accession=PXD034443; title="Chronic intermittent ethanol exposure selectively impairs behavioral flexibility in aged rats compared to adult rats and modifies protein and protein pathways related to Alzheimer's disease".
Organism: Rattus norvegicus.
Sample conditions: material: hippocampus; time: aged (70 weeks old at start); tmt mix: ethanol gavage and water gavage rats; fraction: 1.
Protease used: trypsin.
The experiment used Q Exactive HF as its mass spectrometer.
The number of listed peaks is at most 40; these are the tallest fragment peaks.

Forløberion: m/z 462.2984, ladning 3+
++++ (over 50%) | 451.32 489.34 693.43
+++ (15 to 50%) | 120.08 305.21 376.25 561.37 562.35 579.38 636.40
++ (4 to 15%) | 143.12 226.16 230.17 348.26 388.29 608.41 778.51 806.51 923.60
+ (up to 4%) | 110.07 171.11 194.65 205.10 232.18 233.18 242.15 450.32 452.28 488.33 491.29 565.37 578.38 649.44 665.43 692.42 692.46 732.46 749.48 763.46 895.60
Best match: (+304.21)-ALFGLQK(+304.21)
Match confidence: 99%
Other possibilities: -
Modified residues: a TMTpro tag on the N-terminus and a TMTpro tag on K7
Chemical formula: C53[13C]14H111N11[15N]4O15
Theoretical neutral mass: 1383.8735 Da
Share of listed intensity explained: 91%
Bonds covered: 6 of 6
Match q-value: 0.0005
Protein match: EGF-like repeat and discoidin I-like domain-containing protein 3 (Edil3, A6I4M7)
Location: 181-187
Species: Rattus norvegicus
Precursor neutral mass: 1383.873 Da
Order not fixed by the main ion series: none
Peak identities:
m/z 120.08: imm(F)
m/z 143.12: GL-CO internal
m/z 171.11: GL internal
m/z 205.10: FG internal
m/z 226.16: y_1²⁺
m/z 242.15: LQ internal
m/z 305.21: intact tag
m/z 348.26: a_1
m/z 376.25: b_1
m/z 451.32: y_1
m/z 489.34: b_2
m/z 561.37: y_2-H2O
m/z 562.35: y_2-NH3
m/z 579.38: y_2
m/z 608.41: a_3
m/z 636.40: b_3
m/z 665.43: a_4
m/z 692.46: y_3
m/z 693.43: b_4
m/z 732.46: y_4-NH3
m/z 749.48: y_4
m/z 778.51: a_5
m/z 806.51: b_5